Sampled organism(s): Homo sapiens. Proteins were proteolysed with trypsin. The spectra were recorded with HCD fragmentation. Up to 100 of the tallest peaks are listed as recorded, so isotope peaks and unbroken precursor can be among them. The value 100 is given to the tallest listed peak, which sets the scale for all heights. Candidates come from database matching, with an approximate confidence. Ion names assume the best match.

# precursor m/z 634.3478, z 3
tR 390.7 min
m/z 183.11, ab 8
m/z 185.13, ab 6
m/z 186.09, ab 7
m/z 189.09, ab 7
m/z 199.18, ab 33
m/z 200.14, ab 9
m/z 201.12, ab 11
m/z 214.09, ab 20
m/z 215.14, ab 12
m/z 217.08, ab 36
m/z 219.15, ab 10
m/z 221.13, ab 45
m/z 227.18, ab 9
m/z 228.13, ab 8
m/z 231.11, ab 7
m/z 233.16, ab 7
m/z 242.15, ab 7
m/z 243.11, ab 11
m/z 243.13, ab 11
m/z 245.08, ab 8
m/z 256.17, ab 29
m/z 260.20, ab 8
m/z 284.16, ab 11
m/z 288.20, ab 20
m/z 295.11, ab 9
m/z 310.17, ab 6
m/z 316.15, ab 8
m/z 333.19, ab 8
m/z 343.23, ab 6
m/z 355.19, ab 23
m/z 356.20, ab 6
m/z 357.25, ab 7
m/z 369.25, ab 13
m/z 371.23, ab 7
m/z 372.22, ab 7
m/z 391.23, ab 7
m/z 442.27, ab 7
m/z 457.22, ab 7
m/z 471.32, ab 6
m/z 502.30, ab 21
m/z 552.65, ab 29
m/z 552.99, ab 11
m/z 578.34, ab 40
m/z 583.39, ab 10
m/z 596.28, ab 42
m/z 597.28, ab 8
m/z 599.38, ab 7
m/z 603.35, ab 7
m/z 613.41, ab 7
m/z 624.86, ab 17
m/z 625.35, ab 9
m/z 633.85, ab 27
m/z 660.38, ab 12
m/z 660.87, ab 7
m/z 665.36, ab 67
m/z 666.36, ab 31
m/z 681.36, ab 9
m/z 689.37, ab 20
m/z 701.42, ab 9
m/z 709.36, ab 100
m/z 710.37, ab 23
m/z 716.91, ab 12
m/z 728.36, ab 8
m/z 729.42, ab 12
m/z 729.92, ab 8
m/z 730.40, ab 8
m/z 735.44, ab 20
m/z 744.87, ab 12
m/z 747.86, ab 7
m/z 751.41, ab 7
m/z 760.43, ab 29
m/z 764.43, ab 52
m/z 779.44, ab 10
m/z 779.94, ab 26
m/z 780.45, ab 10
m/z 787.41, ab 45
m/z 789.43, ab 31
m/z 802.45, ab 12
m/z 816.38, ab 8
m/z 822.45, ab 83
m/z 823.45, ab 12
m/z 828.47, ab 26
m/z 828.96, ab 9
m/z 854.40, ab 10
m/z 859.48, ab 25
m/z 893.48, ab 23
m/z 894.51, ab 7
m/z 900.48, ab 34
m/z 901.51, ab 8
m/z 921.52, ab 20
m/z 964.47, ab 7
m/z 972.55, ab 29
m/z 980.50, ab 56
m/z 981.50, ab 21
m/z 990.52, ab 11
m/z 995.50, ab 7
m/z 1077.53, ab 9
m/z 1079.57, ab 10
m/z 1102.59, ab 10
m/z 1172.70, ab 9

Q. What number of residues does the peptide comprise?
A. It has 16 residues.

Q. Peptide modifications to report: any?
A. Yes (carbamylation on the N-terminus).

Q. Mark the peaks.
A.
m/z 260.20: y2
m/z 316.15: int(VSE)
m/z 333.19: y5++
m/z 355.19: b6++
m/z 371.23: y3-NH3
m/z 502.30: y4
m/z 596.28: b5
m/z 597.28: b5 iso1
m/z 665.36: y5
m/z 666.36: y5 iso1
m/z 709.36: b6
m/z 710.37: b6 iso1
m/z 764.43: y6
m/z 822.45: b7
m/z 823.45: b7 iso1
m/z 893.48: y7
m/z 921.52: b8
m/z 980.50: y8
m/z 981.50: y8 iso1
m/z 990.52: b9-H2O
m/z 1079.57: y9

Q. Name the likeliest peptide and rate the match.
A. {"[Carbamyl]-TLSHNLLVSEVYNQLK": "99%"}

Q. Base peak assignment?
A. The signal at m/z 709.36 is annotated b6: the first 6 residues (TLSHNL), charge 1+.

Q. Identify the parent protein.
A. Cullin-4B (CUL4B, Q13620), residues 863 to 878.

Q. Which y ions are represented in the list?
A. y2, y4, y5, y6, y7, y8 and y9.

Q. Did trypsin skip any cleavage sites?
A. None present.